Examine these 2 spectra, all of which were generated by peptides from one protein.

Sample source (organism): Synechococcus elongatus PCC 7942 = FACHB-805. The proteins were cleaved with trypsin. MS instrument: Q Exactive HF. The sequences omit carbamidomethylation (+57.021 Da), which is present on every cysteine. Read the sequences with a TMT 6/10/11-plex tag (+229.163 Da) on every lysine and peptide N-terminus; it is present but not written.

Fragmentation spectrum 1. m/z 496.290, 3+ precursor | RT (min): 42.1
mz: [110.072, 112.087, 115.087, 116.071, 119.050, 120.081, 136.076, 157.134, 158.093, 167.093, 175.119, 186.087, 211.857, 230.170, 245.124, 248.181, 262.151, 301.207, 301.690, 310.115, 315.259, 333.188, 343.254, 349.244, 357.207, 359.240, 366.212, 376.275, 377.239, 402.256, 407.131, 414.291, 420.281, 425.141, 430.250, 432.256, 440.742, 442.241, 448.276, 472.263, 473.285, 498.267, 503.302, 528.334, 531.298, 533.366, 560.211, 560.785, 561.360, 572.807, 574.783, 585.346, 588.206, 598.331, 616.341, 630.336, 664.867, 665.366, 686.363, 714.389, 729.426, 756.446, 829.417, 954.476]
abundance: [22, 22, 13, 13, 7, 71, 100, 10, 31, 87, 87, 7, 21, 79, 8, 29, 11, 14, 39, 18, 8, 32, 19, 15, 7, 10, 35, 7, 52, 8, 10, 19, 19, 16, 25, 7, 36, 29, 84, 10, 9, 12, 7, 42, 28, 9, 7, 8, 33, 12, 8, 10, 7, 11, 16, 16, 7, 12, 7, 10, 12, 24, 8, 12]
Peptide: LANLDELRGTR
Certainty: 99%
Next best: none found
Assignments:
| m/z | ion |
|---|---|
| 112.09 | immonium R-NH3 |
| 158.09 | y1-NH3 |
| 175.12 | y1 |
| 230.17 | tag ion |
| 301.69 | y5++ |
| 315.26 | a1 |
| 333.19 | y3 |
| 343.25 | b1 |
| 357.21 | y6-H2O++ |
| 366.21 | y6++ |
| 414.29 | b2 |
| 472.26 | y4-NH3 |
| 528.33 | b3 |
| 572.81 | y10++ |
| 585.35 | y5-NH3 |
| 714.39 | y6-NH3 |
| 756.45 | b5 |
| 829.42 | y7-NH3 |

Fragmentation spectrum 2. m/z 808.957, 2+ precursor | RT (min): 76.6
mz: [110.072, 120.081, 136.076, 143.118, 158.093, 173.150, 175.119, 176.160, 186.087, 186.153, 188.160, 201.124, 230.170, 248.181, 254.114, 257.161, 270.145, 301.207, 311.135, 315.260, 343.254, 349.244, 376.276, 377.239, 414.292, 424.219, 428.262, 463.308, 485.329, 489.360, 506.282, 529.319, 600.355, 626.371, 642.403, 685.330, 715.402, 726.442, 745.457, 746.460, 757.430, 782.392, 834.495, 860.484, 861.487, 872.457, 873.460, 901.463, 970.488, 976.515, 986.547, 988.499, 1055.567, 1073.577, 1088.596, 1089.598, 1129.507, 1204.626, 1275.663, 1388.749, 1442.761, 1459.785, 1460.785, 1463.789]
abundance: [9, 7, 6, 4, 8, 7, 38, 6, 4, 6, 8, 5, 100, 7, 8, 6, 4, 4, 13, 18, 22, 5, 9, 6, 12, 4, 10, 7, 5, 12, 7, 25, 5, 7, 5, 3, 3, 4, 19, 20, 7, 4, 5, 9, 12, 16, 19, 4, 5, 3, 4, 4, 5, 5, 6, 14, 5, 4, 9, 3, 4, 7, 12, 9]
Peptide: LADIDDLSLSAVR
Certainty: 99%
Next best: none found
Assignments:
| m/z | ion |
|---|---|
| 158.09 | y1-NH3 |
| 175.12 | y1 |
| 230.17 | tag ion |
| 257.16 | y2-NH3 |
| 315.26 | a1 |
| 343.25 | b1 |
| 414.29 | b2 |
| 529.32 | b3 |
| 642.40 | b4 |
| 745.46 | y7 |
| 757.43 | b5 |
| 860.48 | y8 |
| 872.46 | b6 |
| 1088.60 | y10 |

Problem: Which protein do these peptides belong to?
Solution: Glucose-6-phosphate 1-dehydrogenase (zwf, P29686).

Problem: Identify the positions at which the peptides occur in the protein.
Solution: LANLDELRGTR (119-129), LADIDDLSLSAVR (294-306).

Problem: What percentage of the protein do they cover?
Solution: 5% (24 of 511 residues).